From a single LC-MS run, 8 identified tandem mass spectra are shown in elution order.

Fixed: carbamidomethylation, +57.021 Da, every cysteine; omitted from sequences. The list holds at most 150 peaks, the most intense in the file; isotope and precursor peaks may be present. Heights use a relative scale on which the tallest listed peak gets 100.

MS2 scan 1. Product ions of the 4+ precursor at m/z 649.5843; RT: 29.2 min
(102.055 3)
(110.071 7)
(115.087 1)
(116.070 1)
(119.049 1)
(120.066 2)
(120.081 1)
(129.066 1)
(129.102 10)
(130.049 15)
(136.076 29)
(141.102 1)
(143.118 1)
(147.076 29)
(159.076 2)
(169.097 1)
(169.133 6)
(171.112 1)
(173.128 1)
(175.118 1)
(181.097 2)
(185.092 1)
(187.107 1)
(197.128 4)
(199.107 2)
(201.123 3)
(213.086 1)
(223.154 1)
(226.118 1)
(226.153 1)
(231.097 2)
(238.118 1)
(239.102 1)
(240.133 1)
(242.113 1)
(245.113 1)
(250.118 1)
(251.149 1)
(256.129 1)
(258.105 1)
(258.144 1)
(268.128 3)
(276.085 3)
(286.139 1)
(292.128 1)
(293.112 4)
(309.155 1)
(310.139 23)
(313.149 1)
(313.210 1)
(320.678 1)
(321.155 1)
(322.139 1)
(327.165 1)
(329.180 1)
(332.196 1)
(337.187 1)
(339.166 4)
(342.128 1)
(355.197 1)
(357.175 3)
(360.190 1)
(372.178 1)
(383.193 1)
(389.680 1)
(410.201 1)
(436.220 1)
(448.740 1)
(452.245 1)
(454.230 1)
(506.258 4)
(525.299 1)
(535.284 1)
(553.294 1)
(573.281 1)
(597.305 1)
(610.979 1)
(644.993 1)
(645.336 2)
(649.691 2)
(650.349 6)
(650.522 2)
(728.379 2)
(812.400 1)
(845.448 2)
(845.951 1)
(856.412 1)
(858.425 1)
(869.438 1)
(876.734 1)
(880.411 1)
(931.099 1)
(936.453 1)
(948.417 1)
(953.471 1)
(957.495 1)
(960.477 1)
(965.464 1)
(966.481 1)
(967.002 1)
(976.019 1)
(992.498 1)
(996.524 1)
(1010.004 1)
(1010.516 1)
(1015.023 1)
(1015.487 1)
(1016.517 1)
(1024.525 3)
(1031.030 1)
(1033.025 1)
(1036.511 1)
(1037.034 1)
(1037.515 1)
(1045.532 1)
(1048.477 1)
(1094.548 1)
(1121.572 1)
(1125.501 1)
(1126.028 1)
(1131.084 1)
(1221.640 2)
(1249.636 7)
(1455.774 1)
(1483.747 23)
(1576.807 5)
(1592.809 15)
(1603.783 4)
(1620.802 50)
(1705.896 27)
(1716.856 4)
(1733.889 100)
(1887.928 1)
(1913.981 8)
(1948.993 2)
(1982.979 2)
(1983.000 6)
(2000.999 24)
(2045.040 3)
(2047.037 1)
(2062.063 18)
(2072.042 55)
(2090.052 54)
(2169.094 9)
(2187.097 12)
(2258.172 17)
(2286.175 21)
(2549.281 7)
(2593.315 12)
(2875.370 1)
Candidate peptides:
#1 RRPTEQQQPQPHHIPTSAPVYQ (0.90)
Annotated peaks: Imm-E at 102.055, Imm-H at 110.071, y1-H2O at 129.066, y1-NH3 at 130.049, Imm-Y at 136.076, int AP-CO at 141.102, y1 at 147.076, int SA at 159.076, int AP at 169.097, int PV-CO at 169.133, int PT-CO at 171.112, int PT-H2O at 181.097, int PV at 197.128, int PT at 199.107, int TE-H2O at 213.086, int HI-CO at 223.154, int QP at 226.118, int TE at 231.097, int SAP-H2O at 238.118, int HI at 251.149, int SAP at 256.129, int EQ at 258.105, int PTS-H2O at 268.128, int PTS at 286.139, y2-H2O at 292.128, y2-NH3 at 293.112, y2 at 310.139, b2 at 313.210, b5^2+ at 320.678, int SAPV at 355.197, int PTSA at 357.175, int PVY at 360.190, int PHH at 372.178, b7^2+ at 448.740, int PTSAP at 454.230, y4 at 506.258, int PTSAPV at 553.294, b15^3+ at 610.979, y9-H2O at 957.495, a8 at 996.524, b17^2+ at 1010.004, b8 at 1024.525, b18^2+ at 1045.532, b9 at 1121.572, a10 at 1221.640, b10 at 1249.636, b12 at 1483.747, a13 at 1592.809, b13-NH3 at 1603.783, b13 at 1620.802, a14 at 1705.896, b14-NH3 at 1716.856, b14 at 1733.889, b16-H2O at 1913.981, b17-H2O at 2000.999, a18 at 2062.063, b18-H2O at 2072.042, b18 at 2090.052, b19-H2O at 2169.094, b19 at 2187.097, a20 at 2258.172, b20 at 2286.175

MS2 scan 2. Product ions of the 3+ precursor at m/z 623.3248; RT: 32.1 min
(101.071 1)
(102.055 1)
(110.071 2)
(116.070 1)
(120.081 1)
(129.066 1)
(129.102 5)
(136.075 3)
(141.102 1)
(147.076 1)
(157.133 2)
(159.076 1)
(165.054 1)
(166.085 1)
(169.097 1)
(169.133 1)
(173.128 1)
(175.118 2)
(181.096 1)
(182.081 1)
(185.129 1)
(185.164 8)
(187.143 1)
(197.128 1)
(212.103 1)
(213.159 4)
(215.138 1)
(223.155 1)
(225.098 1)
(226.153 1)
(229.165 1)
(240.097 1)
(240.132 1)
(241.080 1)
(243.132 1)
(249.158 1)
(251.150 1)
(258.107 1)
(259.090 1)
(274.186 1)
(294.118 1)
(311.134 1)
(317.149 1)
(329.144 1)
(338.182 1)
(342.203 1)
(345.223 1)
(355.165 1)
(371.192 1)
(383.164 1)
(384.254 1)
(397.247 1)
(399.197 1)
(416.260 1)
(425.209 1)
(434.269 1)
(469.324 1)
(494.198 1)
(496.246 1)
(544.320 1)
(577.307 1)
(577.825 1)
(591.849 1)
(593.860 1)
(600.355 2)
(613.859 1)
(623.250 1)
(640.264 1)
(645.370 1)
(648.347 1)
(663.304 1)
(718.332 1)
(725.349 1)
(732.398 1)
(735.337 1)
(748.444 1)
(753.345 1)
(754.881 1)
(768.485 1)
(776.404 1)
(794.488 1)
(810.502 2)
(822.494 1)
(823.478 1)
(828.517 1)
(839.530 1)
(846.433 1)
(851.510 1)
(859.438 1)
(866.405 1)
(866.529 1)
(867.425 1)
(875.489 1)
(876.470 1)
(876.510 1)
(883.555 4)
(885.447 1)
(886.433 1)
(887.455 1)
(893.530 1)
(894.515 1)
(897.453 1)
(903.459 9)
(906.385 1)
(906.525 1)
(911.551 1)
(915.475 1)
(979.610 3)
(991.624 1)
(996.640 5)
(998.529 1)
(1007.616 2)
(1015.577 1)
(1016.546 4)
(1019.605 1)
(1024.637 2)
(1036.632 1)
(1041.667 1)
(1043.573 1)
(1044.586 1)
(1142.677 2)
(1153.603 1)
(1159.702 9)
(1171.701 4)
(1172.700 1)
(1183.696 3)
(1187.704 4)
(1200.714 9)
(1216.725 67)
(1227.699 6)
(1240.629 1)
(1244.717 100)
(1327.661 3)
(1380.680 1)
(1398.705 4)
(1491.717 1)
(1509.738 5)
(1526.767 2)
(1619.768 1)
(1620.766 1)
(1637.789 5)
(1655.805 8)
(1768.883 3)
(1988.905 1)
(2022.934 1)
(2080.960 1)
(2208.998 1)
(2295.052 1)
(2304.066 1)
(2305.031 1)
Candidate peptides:
#1 VLEQASSHIGNSTQAAVR (0.99)
Annotated peaks: Imm-Q at 101.071, Imm-E at 102.055, Imm-H at 110.071, y1 at 175.118, a2 at 185.164, b2 at 213.159, y2 at 274.186, int EQA-H2O at 311.134, int EQA at 329.144, int SHI at 338.182, b3 at 342.203, y3 at 345.223, int LEQ at 371.192, int ASSH at 383.164, y4 at 416.260, y5 at 544.320, y11^2+ at 577.307, y6 at 645.370, y7 at 732.398, y15-H2O^2+ at 754.881, y8 at 846.433, y9-H2O at 885.447, y9-NH3 at 886.433, y9 at 903.459, y10-H2O at 998.529, y10 at 1016.546, y11 at 1153.603, y12 at 1240.629, y13 at 1327.661, y14-H2O at 1380.680, y14 at 1398.705, y15-NH3 at 1509.738, y15 at 1526.767, y16-H2O at 1637.789, y16 at 1655.805, y17 at 1768.883

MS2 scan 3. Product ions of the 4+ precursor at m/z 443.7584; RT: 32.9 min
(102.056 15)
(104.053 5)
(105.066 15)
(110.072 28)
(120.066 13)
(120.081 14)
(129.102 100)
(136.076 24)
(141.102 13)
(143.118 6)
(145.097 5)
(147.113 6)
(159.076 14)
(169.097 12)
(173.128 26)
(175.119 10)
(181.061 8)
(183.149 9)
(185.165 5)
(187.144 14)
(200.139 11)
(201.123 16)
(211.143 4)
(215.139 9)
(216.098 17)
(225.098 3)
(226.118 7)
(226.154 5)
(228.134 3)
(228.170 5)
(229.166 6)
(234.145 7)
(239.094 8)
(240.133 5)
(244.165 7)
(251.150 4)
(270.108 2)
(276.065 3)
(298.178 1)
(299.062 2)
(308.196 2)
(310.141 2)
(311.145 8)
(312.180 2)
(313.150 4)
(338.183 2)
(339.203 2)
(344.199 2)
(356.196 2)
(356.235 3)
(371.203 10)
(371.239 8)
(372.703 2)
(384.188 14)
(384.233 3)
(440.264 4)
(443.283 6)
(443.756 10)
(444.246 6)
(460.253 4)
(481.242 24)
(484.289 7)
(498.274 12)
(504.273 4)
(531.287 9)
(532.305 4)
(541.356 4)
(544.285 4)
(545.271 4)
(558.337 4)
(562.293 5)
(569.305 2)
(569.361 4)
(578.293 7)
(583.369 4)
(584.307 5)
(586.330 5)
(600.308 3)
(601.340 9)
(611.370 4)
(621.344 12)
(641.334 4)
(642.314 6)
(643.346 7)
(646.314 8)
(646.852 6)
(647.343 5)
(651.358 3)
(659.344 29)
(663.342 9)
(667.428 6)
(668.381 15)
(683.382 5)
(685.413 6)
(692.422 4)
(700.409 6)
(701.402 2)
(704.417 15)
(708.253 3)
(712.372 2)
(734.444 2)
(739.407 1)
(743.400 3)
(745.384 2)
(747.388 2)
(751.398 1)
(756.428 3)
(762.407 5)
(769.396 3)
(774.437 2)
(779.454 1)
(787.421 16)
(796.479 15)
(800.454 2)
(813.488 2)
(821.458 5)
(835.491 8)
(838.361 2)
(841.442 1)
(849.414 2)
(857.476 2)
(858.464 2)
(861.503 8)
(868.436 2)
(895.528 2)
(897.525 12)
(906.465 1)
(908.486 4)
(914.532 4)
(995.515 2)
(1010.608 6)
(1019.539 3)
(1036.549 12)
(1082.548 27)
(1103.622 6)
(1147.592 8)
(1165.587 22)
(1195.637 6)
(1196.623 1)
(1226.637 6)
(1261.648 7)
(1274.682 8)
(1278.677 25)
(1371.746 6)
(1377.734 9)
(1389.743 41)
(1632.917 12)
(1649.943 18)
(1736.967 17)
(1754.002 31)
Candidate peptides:
#1 NIRNIGKTLVTRTQGT (0.90)
Annotated peaks: y1-H2O at 102.056, y1 at 120.066, y2-H2O at 159.076, a2 at 200.139, b2 at 228.134, a3 at 356.235, y7-H2O^2+ at 372.703, b3 at 384.233, b8-H2O^2+ at 440.264, precursor^4+ at 443.756, b4 at 498.274, y5-H2O at 544.285, y5-NH3 at 545.271, y5 at 562.293, a5 at 583.369, b5 at 611.370, y6-NH3 at 646.314, b6-NH3 at 651.358, y6 at 663.342, b6 at 668.381, b13^2+ at 734.444, y7-NH3 at 745.384, y7 at 762.407, b7-NH3 at 779.454, b7 at 796.479, y8-H2O at 857.476, y8-NH3 at 858.464, b8 at 897.525, b9 at 1010.608, y13-NH3 at 1371.746

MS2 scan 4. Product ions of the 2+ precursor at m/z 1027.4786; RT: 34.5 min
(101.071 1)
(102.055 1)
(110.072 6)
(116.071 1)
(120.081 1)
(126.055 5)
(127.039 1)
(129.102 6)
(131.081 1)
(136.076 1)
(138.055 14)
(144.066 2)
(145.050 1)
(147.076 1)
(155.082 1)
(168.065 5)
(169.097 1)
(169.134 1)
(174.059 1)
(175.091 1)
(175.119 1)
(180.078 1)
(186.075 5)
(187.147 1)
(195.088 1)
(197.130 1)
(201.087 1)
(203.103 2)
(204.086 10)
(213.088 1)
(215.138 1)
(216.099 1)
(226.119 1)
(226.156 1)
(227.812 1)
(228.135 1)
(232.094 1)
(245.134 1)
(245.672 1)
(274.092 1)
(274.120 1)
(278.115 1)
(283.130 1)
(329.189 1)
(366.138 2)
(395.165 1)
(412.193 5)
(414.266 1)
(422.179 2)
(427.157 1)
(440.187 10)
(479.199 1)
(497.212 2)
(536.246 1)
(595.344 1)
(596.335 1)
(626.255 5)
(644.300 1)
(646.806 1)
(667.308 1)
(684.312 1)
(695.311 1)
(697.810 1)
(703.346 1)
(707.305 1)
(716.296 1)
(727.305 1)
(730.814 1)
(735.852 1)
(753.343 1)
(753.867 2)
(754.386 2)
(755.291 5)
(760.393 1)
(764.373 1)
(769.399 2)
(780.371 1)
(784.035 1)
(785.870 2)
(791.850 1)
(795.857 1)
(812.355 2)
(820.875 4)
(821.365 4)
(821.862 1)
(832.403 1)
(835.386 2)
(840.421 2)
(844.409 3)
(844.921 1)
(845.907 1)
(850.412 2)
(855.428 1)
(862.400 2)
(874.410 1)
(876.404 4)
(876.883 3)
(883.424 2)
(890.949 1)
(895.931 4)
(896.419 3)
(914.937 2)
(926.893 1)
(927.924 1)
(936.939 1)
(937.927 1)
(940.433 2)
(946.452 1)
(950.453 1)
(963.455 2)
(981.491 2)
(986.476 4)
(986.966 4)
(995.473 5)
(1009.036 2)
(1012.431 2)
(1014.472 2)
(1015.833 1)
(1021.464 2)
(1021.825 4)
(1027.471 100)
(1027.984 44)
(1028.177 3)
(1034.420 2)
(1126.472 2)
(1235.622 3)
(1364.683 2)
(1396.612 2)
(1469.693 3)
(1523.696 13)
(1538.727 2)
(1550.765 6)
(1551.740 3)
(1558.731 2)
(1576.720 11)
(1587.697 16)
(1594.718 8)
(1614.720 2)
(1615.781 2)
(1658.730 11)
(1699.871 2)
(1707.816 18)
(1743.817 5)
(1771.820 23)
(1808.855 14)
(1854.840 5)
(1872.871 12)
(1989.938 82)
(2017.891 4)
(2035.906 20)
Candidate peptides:
#1 SSGAHGEEGSARM(ox)WKALTY (0.95)
Annotated peaks: Imm-E at 102.055, Imm-H at 110.072, Imm-Y at 136.076, a2 at 147.076, int SGA at 216.099, b3 at 232.094, y2 at 283.130, int AHGE at 395.165, a5 at 412.193, b5-H2O at 422.179, b5 at 440.187, b6-H2O at 479.199, b6 at 497.212, y5 at 595.344, b7 at 626.255, a8 at 727.305, b8 at 755.291, b16-H2O^2+ at 820.875, b16-NH3^2+ at 821.365, b16-NH3^2+ isotope at 821.862, y15-CH4SO^2+ at 844.409, y15^2+ at 876.404, b18-H2O^2+ at 927.924, b18^2+ at 936.939, y17^2+ at 940.433, precursor-CH4SO^2+ at 995.473, precursor^2+ at 1027.471, b12 at 1126.472, b15-CH4SO at 1523.696, y14-CH4SO at 1550.765, b15 at 1587.697, b16 at 1658.730, b17-CH4SO at 1707.816, a17 at 1743.817, b17 at 1771.820, b18-CH4SO at 1808.855, b18-H2O at 1854.840, b18 at 1872.871

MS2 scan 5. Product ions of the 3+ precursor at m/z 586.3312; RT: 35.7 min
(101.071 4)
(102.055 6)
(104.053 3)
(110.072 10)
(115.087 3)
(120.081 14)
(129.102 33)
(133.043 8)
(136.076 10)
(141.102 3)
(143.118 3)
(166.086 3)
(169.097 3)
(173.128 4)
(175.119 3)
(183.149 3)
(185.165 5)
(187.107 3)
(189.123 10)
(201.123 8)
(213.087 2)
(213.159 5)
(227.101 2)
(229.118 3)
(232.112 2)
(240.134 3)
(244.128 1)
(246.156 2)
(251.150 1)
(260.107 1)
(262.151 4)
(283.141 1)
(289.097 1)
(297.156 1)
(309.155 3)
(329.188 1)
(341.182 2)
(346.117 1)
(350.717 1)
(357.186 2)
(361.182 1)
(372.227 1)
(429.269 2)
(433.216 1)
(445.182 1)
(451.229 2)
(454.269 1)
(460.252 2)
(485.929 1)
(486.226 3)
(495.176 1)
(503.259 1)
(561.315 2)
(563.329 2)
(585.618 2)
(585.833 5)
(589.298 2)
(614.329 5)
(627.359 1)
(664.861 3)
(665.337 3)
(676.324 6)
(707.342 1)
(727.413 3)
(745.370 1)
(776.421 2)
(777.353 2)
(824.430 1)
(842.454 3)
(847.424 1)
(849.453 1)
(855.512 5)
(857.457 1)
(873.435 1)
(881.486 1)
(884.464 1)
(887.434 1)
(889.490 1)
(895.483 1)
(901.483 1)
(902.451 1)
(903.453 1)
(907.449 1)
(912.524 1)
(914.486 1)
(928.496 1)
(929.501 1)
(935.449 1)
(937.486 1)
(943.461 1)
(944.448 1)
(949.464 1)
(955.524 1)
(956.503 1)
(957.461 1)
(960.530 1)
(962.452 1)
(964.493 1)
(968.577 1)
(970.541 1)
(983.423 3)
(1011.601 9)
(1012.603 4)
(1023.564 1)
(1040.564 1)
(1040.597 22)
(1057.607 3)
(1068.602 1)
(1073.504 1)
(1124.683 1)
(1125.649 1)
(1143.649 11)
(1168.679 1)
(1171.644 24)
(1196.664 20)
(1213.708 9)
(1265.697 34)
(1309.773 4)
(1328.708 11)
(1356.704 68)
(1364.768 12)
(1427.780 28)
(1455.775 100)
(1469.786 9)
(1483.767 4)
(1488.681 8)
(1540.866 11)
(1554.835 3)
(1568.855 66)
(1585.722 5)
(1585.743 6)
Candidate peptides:
#1 RAEEKIKGVGGACVLVA (0.99)
Annotated peaks: Imm-E at 102.055, Imm-C(cam) at 133.043, int VL-CO at 185.165, y2 at 189.123, int VL at 213.159, int CV-CO at 232.112, int CV at 260.107, int GAC at 289.097, a3 at 329.188, int GGAC at 346.117, b3 at 357.186, b4 at 486.226, y5 at 561.315, b11^2+ at 563.329, b5 at 614.329, b6 at 727.413, b15-NH3^2+ at 776.421, b7 at 855.512, b8-NH3 at 895.483, b8 at 912.524, b9 at 1011.601, b9 isotope at 1012.603, b10 at 1068.602, b11 at 1125.649, y12 at 1143.649, a12 at 1168.679, b12 at 1196.664, a13 at 1328.708, b13 at 1356.704, a14 at 1427.780, b14 at 1455.775, a15 at 1540.866, b15 at 1568.855

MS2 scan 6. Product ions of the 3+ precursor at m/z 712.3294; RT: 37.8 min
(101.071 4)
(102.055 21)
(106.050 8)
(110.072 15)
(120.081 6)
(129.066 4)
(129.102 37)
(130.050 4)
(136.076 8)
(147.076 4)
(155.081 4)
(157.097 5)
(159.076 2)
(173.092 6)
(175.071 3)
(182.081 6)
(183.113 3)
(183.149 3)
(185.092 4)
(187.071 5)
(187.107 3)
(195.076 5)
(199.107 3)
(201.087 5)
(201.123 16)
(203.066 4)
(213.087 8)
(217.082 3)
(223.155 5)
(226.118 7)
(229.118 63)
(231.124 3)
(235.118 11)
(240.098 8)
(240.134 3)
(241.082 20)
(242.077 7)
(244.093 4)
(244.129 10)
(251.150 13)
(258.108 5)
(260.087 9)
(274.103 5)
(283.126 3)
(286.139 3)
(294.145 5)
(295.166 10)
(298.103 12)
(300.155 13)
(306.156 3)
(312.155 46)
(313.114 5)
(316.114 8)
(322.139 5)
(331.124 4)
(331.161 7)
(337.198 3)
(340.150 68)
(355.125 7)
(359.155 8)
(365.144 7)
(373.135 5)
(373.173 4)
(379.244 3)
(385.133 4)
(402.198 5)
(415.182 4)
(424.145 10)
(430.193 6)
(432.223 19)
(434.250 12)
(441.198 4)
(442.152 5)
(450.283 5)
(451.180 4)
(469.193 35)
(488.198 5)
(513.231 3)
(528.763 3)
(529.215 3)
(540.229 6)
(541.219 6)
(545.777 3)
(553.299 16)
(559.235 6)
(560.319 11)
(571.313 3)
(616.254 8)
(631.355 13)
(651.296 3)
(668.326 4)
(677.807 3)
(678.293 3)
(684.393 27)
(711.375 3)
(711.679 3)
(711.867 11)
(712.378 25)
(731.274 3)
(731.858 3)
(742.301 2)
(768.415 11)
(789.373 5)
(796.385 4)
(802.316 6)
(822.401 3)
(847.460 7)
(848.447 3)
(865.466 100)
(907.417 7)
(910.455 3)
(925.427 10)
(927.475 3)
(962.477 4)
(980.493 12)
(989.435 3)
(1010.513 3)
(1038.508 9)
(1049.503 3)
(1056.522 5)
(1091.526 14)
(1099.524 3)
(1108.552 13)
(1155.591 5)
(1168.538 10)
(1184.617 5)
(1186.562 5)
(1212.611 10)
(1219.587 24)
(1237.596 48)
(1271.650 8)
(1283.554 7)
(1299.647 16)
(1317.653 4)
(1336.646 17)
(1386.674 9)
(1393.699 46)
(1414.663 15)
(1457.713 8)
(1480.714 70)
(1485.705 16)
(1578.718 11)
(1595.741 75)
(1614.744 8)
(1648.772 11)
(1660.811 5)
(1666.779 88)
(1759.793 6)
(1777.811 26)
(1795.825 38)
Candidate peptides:
#1 (pyro)-QEVEADSGVEQDPHAKHLY (0.99)
Annotated peaks: Imm-Q at 101.071, Imm-E at 102.055, Imm-H at 110.072, int GV-CO at 129.102, Imm-Y at 136.076, int GV at 157.097, int AD-CO at 159.076, int EA-CO at 173.092, int DS-CO at 175.071, y1 at 182.081, int AD at 187.071, int EA at 201.087, int EV-CO at 201.123, int DS at 203.066, a2 at 213.087, int HL-CO at 223.155, int SGV-H2O at 226.118, int EV at 229.118, int PH at 235.118, int EQ-H2O at 240.098, b2 at 241.082, int DSG-H2O at 242.077, int QD at 244.093, int SGV at 244.129, int HL at 251.150, int EQ at 258.108, int DSG at 260.087, int ADS at 274.103, int GVE at 286.139, y2 at 295.166, int EAD-H2O at 298.103, int VEA at 300.155, int PHA at 306.156, a3 at 312.155, int EAD at 316.114, b3-H2O at 322.139, int ADSG at 331.124, int HAK at 337.198, b3 at 340.150, int EQD-H2O at 355.125, int DSGV at 359.155, int EQD at 373.135, int SGVE at 373.173, int KHL at 379.244, int VEAD at 415.182, y3 at 432.223, int PHAK at 434.250, a4 at 441.198, int AKHL at 450.283, b4-H2O at 451.180, b4 at 469.193, b5 at 540.229, y9-H2O^2+ at 545.777, y4 at 560.319, int PHAKH at 571.313, y5 at 631.355, int PHAKHL at 684.393, y13-H2O^2+ at 731.858, y6 at 768.415, y14-H2O^2+ at 789.373, y7-NH3 at 848.447, y7 at 865.466, y8-H2O at 962.477, y8 at 980.493, y9-NH3 at 1091.526, y9 at 1108.552, y10-H2O at 1219.587, y10 at 1237.596, y13 at 1480.714, y14-NH3 at 1578.718, y14 at 1595.741, y15-H2O at 1648.772, y15 at 1666.779, y16-H2O at 1777.811, y16 at 1795.825

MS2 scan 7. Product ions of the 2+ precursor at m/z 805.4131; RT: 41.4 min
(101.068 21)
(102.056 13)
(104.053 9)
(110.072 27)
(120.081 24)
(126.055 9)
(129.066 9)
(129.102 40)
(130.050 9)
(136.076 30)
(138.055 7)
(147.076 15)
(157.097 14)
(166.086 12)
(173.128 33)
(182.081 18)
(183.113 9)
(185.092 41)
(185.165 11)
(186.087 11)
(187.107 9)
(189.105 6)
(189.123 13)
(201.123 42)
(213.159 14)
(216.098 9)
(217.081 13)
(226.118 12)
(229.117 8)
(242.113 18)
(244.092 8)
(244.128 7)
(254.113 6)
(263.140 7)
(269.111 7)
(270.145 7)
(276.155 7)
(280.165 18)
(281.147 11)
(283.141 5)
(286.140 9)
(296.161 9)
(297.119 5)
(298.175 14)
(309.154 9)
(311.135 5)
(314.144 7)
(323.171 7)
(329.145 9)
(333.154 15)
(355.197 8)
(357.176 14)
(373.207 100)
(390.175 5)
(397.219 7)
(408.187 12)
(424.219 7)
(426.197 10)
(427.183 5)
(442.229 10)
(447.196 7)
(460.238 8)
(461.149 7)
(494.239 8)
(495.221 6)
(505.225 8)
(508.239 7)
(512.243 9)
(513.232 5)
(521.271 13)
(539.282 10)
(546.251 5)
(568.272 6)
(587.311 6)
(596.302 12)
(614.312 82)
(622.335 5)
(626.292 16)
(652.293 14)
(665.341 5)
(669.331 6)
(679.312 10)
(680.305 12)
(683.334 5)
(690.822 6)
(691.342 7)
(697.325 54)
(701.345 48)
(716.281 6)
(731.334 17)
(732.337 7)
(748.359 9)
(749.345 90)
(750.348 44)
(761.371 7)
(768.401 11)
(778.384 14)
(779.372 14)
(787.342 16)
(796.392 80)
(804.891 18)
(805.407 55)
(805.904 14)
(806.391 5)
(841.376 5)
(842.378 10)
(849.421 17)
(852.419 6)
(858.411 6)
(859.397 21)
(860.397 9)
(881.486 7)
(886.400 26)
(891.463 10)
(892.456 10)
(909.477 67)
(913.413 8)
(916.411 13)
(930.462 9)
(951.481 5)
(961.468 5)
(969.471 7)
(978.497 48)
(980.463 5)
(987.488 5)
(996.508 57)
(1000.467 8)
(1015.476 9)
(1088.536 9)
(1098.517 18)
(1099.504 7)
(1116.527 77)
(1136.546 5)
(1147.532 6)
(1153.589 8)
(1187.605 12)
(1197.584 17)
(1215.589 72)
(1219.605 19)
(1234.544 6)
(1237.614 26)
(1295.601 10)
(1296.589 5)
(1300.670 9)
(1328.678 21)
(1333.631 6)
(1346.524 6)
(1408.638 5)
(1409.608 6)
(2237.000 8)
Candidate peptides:
#1 SSLHSNAVISPGSPSLG (0.99)
Annotated peaks: Imm-H at 110.072, a2 at 147.076, y2 at 189.123, int SPG at 242.113, b3-H2O at 270.145, y3 at 276.155, int ISP-H2O at 280.165, int ISP at 298.175, int SPGS at 329.145, y4-H2O at 355.197, y4 at 373.207, int PGSPS at 426.197, y5-H2O at 442.229, y5 at 460.238, b5-H2O at 494.239, b5 at 512.243, int PGSPSL at 539.282, y7-H2O at 596.302, y7 at 614.312, b6 at 626.292, a7 at 669.331, b7-H2O at 679.312, y8-H2O at 683.334, b7 at 697.325, y8 at 701.345, a8 at 768.401, b8-H2O at 778.384, b8-NH3 at 779.372, b8 at 796.392, precursor^2+ at 805.407, precursor^2+ isotope at 805.904, a9 at 881.486, b9-H2O at 891.463, b9-NH3 at 892.456, b9 at 909.477, b10-H2O at 978.497, b10 at 996.508, b13-H2O at 1219.605, b13 at 1237.614

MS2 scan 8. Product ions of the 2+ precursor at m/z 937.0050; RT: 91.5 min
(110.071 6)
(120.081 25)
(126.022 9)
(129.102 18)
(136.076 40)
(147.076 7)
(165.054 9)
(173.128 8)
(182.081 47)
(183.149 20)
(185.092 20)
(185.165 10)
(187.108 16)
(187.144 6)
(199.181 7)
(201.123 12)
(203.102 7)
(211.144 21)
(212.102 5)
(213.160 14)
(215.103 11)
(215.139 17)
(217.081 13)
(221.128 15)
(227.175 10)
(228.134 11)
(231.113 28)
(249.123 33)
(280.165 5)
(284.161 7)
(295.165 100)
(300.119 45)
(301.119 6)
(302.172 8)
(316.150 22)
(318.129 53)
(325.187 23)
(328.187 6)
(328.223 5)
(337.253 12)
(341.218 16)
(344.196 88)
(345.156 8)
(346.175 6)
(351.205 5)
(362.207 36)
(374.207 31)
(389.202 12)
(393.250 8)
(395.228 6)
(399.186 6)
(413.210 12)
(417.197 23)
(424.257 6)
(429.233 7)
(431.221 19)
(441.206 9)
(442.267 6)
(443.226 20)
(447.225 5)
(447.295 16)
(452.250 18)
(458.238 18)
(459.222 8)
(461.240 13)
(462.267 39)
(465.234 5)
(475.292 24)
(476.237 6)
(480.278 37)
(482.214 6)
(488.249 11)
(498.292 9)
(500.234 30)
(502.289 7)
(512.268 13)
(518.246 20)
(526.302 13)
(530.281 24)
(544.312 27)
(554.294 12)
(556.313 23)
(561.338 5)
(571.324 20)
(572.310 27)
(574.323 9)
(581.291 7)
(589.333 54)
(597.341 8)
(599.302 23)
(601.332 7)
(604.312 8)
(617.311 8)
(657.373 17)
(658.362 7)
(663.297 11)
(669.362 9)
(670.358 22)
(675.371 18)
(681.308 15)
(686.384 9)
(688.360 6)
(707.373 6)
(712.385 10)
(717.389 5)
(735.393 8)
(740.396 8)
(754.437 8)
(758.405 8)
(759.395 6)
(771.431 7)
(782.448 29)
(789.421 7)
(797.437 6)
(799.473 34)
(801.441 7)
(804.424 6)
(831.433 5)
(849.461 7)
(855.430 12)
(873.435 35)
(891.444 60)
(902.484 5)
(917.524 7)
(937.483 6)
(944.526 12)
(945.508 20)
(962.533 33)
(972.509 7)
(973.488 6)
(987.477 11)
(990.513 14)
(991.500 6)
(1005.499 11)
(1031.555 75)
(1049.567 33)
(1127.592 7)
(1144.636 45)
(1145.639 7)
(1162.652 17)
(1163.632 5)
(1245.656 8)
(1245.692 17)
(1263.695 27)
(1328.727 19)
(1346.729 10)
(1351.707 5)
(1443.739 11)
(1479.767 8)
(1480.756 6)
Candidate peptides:
#1 FTILNPIYSITTDVLY (0.99)
Annotated peaks: Imm-F at 120.081, Imm-Y at 136.076, int SI-CO at 173.128, y1 at 182.081, int PI-CO at 183.149, int TT-H2O at 185.092, int VL-CO at 185.165, int DV-CO at 187.108, int TI-CO at 187.144, int IL-CO at 199.181, int SI at 201.123, int TT at 203.102, int PI at 211.144, int NP at 212.102, int VL at 213.160, int DV at 215.103, int TI at 215.139, int TD at 217.081, a2 at 221.128, int IL at 227.175, int LN at 228.134, b2-H2O at 231.113, b2 at 249.123, int SIT-H2O at 284.161, y2 at 295.165, int TTD-H2O at 300.119, int TTD-H2O isotope at 301.119, int SIT at 302.172, int TDV at 316.150, int TTD at 318.129, int LNP at 325.187, int DVL at 328.187, int TIL at 328.223, int ILN at 341.218, b3-H2O at 344.196, b3 at 362.207, int PIY at 374.207, int TTDV at 417.197, int TDVL at 429.233, int TILN at 442.267, a4 at 447.295, int PIYS at 461.240, int YSIT at 465.234, b4 at 475.292, int NPIY at 488.249, a5 at 561.338, b5-H2O at 571.324, b5-NH3 at 572.310, int PIYSI at 574.323, b5 at 589.333, b6-NH3 at 669.362, int PIYSIT at 675.371, b6 at 686.384, b7-NH3 at 782.448, b7 at 799.473, b8-H2O at 944.526, b8-NH3 at 945.508, b8 at 962.533, b9-H2O at 1031.555, b9 at 1049.567, b10-H2O at 1144.636, b10-H2O isotope at 1145.639, b10 at 1162.652, b11-H2O at 1245.692, b11 at 1263.695, b12-H2O at 1346.729, b13 at 1479.767

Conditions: The sample derives from Mus musculus. The samples were not digested with a protease. The peptides were measured on Q Exactive.